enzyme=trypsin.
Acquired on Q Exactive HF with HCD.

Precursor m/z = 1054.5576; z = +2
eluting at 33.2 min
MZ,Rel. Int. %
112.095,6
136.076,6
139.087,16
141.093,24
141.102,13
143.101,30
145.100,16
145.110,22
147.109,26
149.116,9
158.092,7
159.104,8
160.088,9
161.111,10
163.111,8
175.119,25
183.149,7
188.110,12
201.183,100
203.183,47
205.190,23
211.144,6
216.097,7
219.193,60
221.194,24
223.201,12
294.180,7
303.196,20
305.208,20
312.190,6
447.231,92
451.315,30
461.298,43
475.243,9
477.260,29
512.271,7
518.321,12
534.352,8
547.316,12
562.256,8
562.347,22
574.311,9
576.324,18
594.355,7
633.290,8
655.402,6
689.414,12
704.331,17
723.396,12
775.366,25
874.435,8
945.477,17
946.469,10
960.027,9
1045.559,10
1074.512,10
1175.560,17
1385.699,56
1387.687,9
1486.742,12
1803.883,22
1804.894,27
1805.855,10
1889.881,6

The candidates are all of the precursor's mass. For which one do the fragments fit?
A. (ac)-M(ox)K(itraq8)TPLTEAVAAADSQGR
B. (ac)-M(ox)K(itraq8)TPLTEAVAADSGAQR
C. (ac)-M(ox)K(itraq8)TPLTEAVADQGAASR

A, which is (ac)-M(ox)K(itraq8)TPLTEAVAAADSQGR.

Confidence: highly likely, 90%
Marked peaks: y(4) 447.231, y(14) 1385.699, y(1) 175.119, y(8) 775.366, y(10) 945.477, y(12) 1175.560, y(7) 704.331, y(15) 1486.742, b(3) 723.396, y(11) 1074.512, y(16)^2 960.027, y(6) 633.290, y(9) 874.435, y(5) 562.256, int(TPL-H2O) 294.180, a(2) 594.355, y(1)-NH3 158.092, int(PLTEA) 512.271, int(TPL) 312.190